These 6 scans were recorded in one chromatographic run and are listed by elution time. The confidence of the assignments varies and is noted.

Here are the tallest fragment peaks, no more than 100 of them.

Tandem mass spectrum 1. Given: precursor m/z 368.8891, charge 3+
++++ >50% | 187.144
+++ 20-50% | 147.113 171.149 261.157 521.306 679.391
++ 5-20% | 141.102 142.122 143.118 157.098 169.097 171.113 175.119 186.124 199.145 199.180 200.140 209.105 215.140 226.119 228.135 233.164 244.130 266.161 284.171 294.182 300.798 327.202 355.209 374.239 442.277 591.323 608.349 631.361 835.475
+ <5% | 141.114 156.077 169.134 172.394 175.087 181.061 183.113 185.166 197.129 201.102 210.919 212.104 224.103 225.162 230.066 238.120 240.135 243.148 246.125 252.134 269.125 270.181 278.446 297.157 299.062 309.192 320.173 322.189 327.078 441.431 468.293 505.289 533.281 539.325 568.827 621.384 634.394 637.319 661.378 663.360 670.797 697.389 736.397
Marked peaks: y1+ +K (147.113); y2+ +H (284.171); y3+ +A (355.209); y4+ +L (468.293); y5+ +A (539.325); y6+ +S[Dehydrated] (608.349); y7+ +A (679.391); y9+ +GV (835.475); b2+ +VV (199.145); b3+ +A (270.181); b4+ +G (327.202); y2-H2O+ (266.161); y6-NH3+ (591.323); y7-H2O+ (661.378); b4-H2O+ (309.192); a2+ (171.149); int(AS[Dehydrated]A) (212.104); int(VAG) (228.135); int(VAS[Dehydrated]) (240.135); int(GVAS[Dehydrated]) (297.157); int(LAH) (322.189)
What it could be:
- VVAGVAS[Dehydrated]ALAHK [90%]

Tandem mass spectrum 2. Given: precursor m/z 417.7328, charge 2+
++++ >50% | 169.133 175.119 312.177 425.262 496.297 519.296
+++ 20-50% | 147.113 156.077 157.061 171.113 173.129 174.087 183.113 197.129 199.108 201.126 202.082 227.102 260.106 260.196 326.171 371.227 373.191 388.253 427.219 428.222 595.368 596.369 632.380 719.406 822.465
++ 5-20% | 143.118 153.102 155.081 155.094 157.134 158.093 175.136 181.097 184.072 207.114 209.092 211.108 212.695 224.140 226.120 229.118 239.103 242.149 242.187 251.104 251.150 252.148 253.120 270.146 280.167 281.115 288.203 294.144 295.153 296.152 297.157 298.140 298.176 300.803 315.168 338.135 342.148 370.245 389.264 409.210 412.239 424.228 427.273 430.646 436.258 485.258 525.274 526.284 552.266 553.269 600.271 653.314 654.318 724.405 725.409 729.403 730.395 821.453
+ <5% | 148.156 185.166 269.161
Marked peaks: y1+ +K (147.113); y2+ +L (260.196); y3+ +Q (388.253); y4+ +M (519.296); y5+ +L (632.380); y6+ +S (719.406); b2+ +NS (202.082); b3+ +L (315.168); y2-H2O+ (242.187); y3-H2O+ (370.245); y3-NH3+ (371.227); b2-H2O+ (184.072); b3-H2O+ (297.157); b3-NH3+ (298.140); a2+ (174.087); int(LMQ) (373.191)
What it could be:
- NSLMQLK at M+1 [99%]

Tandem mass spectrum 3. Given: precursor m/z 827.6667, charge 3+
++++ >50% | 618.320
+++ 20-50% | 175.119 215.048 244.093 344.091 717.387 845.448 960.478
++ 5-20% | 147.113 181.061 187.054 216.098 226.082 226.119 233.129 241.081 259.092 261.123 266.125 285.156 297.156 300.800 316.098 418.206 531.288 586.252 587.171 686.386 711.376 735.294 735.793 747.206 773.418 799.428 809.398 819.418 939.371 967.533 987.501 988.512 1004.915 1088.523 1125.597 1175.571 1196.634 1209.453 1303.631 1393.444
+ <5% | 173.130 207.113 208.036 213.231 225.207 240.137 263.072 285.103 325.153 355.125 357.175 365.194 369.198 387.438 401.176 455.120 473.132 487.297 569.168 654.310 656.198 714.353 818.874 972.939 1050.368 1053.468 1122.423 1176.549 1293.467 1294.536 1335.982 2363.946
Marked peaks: y1+ +R (175.119); y3+ +NE (418.206); y4+ +L (531.288); y5+ +S (618.320); y6+ +V (717.387); y7+ +Q (845.448); y8+ +D (960.478); y9+ +Q (1088.523); y10+ +S (1175.571); y11+ +Q (1303.631); y16++ (1004.915); b2+ +C[Pyro-carbamidomethyl]A (215.048); b3+ +E (344.091); b4+ +E (473.132); b5+ +N (587.171); b6+ +C[Carbamidomethyl] (747.206); b11+ (1393.444); y3-NH3+ (401.176); y16-CH4SO++ (972.939); b4-H2O+ (455.120); b5-H2O+ (569.168); a2+ (187.054); a3+ (316.098); int(QS) (216.098); int(EN-H2O) (226.082); int(EE-H2O) (241.081); int(EN) (244.093); int(EE) (259.092); int(HQ) (266.125); int(M[Oxidation]H) (285.103); int(LNE) (357.175)
What it could be:
- C[Pyro-carbamidomethyl]AEENC[Carbamidomethyl]FM[Oxidation]HQSQDQVSLNER [70%]

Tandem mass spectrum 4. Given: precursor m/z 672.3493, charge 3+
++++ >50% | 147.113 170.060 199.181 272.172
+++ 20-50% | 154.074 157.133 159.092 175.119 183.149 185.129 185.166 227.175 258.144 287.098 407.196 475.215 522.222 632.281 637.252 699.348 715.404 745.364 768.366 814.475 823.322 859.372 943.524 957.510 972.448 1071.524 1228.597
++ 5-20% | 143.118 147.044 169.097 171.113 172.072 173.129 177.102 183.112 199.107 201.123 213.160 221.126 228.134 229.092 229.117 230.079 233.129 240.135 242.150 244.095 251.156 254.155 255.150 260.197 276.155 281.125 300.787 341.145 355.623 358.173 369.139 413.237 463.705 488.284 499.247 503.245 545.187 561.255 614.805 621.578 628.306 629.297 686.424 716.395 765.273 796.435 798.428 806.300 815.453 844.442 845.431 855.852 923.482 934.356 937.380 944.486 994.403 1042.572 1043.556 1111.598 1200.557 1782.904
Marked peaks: y1+ +K (147.113); y2+ +I (260.197); y4+ +NN (488.284); y6+ +NL (715.404); y7+ +V (814.475); y8+ +E (943.524); y9+ +V (1042.572); b5+ (628.306); b6+ +A (699.348); b7+ +C[Carbamidomethyl] (859.372); b8+ +L (972.448); b9+ +V (1071.524); b10+ +E (1200.557)
What it could be:
- IRENDAC[Carbamidomethyl]LVEVNLNNIK at M+1 [98%]

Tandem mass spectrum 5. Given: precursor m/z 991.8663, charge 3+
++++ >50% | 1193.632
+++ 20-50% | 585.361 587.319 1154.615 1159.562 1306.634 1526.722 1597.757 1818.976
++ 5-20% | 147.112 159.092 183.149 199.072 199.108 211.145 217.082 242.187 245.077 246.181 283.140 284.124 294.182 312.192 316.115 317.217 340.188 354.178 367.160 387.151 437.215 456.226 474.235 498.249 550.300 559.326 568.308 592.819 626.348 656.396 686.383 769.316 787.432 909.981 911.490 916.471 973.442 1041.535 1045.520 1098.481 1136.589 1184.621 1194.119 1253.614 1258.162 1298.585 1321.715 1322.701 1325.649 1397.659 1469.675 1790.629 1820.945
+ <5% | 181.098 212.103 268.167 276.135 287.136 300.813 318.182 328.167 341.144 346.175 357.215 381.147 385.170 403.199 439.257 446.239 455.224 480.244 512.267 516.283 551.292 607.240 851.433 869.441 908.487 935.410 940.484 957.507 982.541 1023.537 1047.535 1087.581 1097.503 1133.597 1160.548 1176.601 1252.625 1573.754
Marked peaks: y1+ +K (147.112); y2+ +V (246.181); y3+ +A (317.217); y7+ (686.383); y9+ +PQ (911.490); y10+ +A (982.541); y12+ +PN (1193.632); y13+ +K (1321.715); y18+ (1818.976); y18++ (909.981); b2+ +LP (211.145); b3+ +T (312.192); b5+ +FG (516.283); b6+ +A (587.319); b9+ +PGQ (869.441); b10+ +A (940.484); b11+ +T (1041.535); b12+ +I (1154.615); y12-NH3+ (1176.601); y19-H2O++ (957.507); y24-H2O++ (1184.621); y27-NH3++ (1322.701); b3-H2O+ (294.182); b9-H2O+ (851.433); b11-H2O+ (1023.537); b12-H2O+ (1136.589); a2+ (183.149); a6+ (559.326); int(FGA) (276.135); int(PGQ) (283.140); int(PDA) (284.124); int(PTF-H2O) (328.167); int(PTF) (346.175); int(APGQ) (354.178); int(PDAT) (385.170); int(PTFG) (403.199); int(PQPN) (437.215); int(PGQAT) (455.224); int(PTFGA) (474.235); int(PGQATI) (568.308); int(PDATLK) (626.348)
What it could be:
- LPTFGAPGQATIPDATLKPNAPQPNSAAVK at M+1 [99%]

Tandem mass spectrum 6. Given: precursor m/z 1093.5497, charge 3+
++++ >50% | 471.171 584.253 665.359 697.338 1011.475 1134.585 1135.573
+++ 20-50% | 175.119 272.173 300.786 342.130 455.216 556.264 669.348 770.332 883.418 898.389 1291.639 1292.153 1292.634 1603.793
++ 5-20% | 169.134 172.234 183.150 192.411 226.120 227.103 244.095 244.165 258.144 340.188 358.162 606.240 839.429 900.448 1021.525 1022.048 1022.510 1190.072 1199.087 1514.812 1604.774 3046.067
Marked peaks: y1+ +R (175.119); y5+ (665.359); y13+ (1514.812); y18++ (1021.525); y20++ +PE (1134.585); y22++ +WQ (1291.639); b3+ +IPE (340.188); b4+ +D (455.216); b5+ +E (584.253); b6+ +I (697.338); b7+ +W (883.418); b8+ +Q (1011.475); y21-NH3++ (1190.072); a2+ (183.150); a6+ (669.348); int(QP) (226.120); int(PE) (227.103); int(PED) (342.130); int(DEI) (358.162); int(PEDE) (471.171); int(PEDEIW) (770.332)
What it could be:
- IPEDEIWQPEPESVDVPARPITN[Deamidated]TFLER [85%]

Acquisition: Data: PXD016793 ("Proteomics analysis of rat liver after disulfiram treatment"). Organism(s): Rattus norvegicus. Sample conditions: strain: Sprague-Dawley; material: liver; treatment: disulfiram; dose: 100 mg/kg body weight; medium: standard diet; time: 12 weeks. Protein cleavage by trypsin. MS2 spectra: HCD, acquired on Q Exactive.